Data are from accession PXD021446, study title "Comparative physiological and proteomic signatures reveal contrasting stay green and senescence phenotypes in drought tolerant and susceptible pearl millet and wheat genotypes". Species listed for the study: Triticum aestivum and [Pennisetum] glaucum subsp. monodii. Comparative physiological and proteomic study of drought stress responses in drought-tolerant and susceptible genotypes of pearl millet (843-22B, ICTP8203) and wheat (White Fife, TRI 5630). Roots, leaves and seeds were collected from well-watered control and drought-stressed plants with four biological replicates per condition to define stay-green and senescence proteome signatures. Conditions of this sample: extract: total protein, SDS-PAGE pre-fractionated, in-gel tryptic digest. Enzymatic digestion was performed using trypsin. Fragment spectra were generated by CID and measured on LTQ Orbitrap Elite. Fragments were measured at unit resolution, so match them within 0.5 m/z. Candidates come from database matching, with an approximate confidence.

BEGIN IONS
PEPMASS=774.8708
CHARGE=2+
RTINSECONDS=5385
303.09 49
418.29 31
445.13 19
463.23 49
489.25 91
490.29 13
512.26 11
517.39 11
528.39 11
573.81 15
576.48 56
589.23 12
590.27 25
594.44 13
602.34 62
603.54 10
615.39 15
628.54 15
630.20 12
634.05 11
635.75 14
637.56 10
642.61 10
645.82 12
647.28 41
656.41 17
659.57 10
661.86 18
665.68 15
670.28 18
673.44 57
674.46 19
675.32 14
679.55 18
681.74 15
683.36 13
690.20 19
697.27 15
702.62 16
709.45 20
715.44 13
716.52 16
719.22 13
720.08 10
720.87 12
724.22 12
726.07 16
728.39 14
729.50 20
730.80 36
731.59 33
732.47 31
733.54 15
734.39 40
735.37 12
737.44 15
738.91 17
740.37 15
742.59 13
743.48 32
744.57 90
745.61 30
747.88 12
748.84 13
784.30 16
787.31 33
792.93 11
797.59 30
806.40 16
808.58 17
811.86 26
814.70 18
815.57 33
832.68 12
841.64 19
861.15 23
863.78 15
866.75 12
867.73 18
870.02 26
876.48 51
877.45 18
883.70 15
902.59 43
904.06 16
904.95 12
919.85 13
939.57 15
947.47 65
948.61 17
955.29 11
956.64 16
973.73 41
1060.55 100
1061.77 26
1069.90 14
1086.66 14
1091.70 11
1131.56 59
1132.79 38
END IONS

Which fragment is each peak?
418.29	y3
445.13	b4-H2O
463.23	b4
489.25	y4
490.29	y4 13C
602.34	y5
603.54	y5 13C
647.28	b6
656.41	y6-NH3
673.44	y6
674.46	y6 13C
734.39	b7
735.37	b7 13C
744.57	y7
745.61	y7 13C
815.57	y8
876.48	b9
877.45	b9 13C
902.59	y9
947.47	b10
948.61	b10 13C
973.73	y10
1060.55	b11
1086.66	y11
1131.56	b12

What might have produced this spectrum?
1) [Acetyl]-M[Oxidation]DSALASAAAIADQR (prob. 0.99)

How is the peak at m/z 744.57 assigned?
The peak at m/z 744.57 belongs to y7, i.e. the last 7 residues (AAIADQR), charge 1+.

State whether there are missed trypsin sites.
Zero.

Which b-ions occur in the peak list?
b4, b6, b7, b9, b10, b11 and b12.